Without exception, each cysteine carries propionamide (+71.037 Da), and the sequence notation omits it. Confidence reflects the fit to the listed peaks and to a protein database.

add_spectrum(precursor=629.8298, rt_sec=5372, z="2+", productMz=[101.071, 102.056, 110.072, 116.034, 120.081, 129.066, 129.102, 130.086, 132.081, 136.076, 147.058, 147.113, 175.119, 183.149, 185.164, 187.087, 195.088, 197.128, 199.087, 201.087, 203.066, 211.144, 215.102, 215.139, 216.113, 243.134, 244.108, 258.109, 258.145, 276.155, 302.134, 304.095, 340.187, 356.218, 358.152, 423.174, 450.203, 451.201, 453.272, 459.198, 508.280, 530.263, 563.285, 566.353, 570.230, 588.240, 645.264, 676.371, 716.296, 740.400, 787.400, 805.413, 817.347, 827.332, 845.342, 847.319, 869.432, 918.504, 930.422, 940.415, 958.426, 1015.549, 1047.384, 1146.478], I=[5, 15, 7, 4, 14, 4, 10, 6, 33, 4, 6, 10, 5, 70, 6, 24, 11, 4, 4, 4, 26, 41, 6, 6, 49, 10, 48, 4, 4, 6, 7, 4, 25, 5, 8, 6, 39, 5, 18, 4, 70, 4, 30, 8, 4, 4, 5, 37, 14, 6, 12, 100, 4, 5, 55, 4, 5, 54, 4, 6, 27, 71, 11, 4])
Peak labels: 147.113: y1+; 276.155: y2+; 450.203: y3+; 563.285: y4+; 676.371: y5+; 805.413: y6+; 918.504: y7+; 1015.549: y8+; 508.280: y8++; 244.108: b2+; 129.102: y1-H2O+; 130.086: y1-NH3+; 258.145: y2-H2O+; 787.400: y6-H2O+; 216.113: a2+; 183.149: internal PL-CO; 211.144: internal PL; 215.139: internal LE-CO; 243.134: internal LE; 304.095: internal CE; 340.187: internal PLE; 356.218: internal LEL; 453.272: internal PLEL; 530.263: internal ELIC; 566.353: internal PLELI; 740.400: internal PLELIC; 102.056: imm E
Top candidate: GWPLELICEK, low; GWPLELLCEK, low
Mass alone cannot separate the I and L versions.

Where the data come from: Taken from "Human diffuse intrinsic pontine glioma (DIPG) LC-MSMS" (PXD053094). The analysed material came from Homo sapiens. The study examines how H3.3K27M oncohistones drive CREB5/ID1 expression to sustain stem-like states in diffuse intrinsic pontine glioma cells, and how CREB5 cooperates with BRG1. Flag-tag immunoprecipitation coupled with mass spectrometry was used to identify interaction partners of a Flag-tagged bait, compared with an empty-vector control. Recorded for this sample: material: anti-Flag immunoprecipitate from whole-cell lysate; extract: Flag affinity pull-down, SDS-PAGE gel bands. The peptides result from digestion with trypsin. Spectra were acquired by HCD fragmentation; the instrument was Q Exactive HF.